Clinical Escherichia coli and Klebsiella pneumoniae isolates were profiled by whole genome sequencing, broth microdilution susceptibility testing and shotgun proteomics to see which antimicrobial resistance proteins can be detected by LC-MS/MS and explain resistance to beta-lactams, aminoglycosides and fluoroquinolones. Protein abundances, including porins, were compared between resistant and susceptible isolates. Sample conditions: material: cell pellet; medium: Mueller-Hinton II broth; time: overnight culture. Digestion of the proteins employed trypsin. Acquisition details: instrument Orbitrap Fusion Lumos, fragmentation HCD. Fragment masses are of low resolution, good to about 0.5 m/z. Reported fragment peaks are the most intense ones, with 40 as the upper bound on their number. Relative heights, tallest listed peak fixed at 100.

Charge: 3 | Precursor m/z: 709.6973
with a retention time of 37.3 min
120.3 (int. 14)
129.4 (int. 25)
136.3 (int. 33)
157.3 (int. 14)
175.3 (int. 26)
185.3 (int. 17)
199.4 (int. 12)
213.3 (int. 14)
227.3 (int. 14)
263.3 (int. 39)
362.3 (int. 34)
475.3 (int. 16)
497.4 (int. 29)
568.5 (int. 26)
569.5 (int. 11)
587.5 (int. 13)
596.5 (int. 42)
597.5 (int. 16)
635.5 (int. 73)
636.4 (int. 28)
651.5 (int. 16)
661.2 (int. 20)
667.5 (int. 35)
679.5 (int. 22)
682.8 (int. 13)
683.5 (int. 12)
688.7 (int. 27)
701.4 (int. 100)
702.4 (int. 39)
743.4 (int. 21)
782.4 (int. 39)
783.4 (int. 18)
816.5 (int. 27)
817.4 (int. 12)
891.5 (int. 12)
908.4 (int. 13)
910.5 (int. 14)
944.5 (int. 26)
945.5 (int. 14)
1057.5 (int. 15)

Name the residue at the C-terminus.
Arginine, R.

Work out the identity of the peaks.
y1 = 175.3 | y5 = 635.5 | y6 = 782.4 | y7 = 910.5 | y15++ = 908.4 | b5 = 497.4 | b6 = 596.5 | b7 = 743.4 | a6 = 568.5 | b3++ or y1-H2O = 157.3 | imm(F) = 120.3 | imm(Y) = 136.3 | b6 isotope = 597.5 | y5 isotope = 636.4 | y6 isotope = 783.4

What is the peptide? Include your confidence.
RGVLAVM(ox)PDM(ox)DKFPYTVR
Probability: 99%